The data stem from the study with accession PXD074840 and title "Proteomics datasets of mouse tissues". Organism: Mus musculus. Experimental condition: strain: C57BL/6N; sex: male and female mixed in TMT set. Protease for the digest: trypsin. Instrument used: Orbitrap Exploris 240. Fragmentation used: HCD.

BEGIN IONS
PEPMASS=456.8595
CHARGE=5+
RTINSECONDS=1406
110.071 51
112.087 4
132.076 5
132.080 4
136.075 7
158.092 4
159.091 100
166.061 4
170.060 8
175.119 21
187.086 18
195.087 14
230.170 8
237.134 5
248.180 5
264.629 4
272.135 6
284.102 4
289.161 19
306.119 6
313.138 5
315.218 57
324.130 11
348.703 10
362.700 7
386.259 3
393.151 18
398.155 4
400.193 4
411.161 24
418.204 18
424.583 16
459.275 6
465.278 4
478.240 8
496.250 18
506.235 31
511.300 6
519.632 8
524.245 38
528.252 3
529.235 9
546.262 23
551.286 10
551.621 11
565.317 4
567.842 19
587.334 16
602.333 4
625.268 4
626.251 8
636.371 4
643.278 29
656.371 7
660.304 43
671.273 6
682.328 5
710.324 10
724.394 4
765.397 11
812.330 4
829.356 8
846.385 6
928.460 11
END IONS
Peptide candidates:
* (+229.16)-TQQHYYEK(+229.16)DPK(+229.16)R, firm
PTMs: a TMT 6/10/11-plex tag on the N-terminus, a TMT 6/10/11-plex tag on K8 and a TMT 6/10/11-plex tag on K11 | Chemical formula: C94[13C]12H165N24[15N]3O28 | Calculated mass: 2279.2631 Da | Matched intensity: 28% | Backbone bonds with an ion: 6 of 11 | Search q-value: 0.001 | Neutral mass: 2279.261 Da | Residues the ladder does not order: T1-Q2, Y6-D9, P10-K11
Peak identities:
110.071 Imm-H
112.087 Imm-R-NH3
136.075 Imm-Y
158.092 y1-NH3
175.119 y1
230.170 intact tag
315.218 y3++
362.700 b4++
459.275 b2
465.278 y7+++
519.632 y8+++
551.286 b9+++
551.621 b9+++ M+1
565.317 y9+++
587.334 b3
602.333 EK(+229.16)D internal
724.394 b4
765.397 YEK(+229.16)D internal